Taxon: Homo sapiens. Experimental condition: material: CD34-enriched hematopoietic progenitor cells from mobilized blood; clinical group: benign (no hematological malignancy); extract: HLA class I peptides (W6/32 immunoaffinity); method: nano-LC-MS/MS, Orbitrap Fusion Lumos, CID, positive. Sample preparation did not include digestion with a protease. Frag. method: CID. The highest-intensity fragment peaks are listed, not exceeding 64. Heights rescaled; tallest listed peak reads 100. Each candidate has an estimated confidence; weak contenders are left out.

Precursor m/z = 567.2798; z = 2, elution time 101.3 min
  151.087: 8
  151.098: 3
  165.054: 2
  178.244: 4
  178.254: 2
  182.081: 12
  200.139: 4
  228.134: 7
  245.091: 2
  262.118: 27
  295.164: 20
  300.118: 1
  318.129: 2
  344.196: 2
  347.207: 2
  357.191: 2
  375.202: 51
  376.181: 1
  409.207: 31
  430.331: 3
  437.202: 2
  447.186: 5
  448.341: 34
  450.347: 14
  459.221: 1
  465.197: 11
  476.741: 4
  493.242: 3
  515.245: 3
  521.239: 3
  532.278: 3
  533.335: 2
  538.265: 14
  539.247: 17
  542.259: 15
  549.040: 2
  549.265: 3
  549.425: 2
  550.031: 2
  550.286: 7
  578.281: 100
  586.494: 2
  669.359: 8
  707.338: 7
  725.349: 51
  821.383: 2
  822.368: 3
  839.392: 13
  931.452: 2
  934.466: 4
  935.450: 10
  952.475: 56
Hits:
1) TTDFIFNLY | 99%
Formula: C55H76N10O16
Intensity explained: 79%
Neutral mass: 1132.545 Da
Explained peaks:
182.08	y1
200.14	int(NL-CO)
228.13	int(NL)
262.12	int(FN)
295.16	y2
300.12	b3-H2O
318.13	b3
375.20	int(IFN)
409.21	y3
437.20	a4
447.19	b4-H2O
465.20	b4
538.27	y4-H2O
539.25	y4-NH3
550.29	a5
578.28	b5
669.36	y5
707.34	b6-H2O
725.35	b6
821.38	b7-H2O
822.37	b7-NH3
839.39	b7
931.45	y7
934.47	b8-H2O
935.45	b8-NH3
952.48	b8